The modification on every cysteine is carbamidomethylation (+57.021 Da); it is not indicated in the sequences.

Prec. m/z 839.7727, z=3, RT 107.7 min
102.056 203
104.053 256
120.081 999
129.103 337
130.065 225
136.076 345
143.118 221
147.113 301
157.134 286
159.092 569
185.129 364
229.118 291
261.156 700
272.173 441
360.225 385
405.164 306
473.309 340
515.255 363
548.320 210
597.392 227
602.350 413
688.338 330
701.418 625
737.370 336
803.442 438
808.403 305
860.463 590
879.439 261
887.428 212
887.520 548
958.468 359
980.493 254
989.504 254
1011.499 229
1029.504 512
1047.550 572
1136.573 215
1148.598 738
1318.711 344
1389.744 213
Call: LDTGMGLGAAAAVAGITCSVVELVNK
Confidence: 0.99
Modified residues: only the fixed ones
Theoretical neutral mass: 2516.2978 Da
Bond coverage: 16 of 25
Protein's organism: Homo sapiens
Observed mass: 2516.296 Da
Peak labels: [(147.113, "y1"), (261.156, "y2"), (360.225, "y3"), (473.309, "y4"), (602.350, "y5"), (701.418, "y6"), (887.520, "y8"), (1047.550, "y9"), (1148.598, "y10"), (1318.711, "y12"), (1389.744, "y13"), (229.118, "b2"), (688.338, "b7"), (887.428, "b10"), (958.468, "b11"), (1029.504, "b12"), (129.103, "y1-H2O"), (1011.499, "b12-H2O"), (102.056, "Imm-E"), (104.053, "Imm-M")]

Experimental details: This one is from Homo sapiens. How were the ions fragmented? By HCD.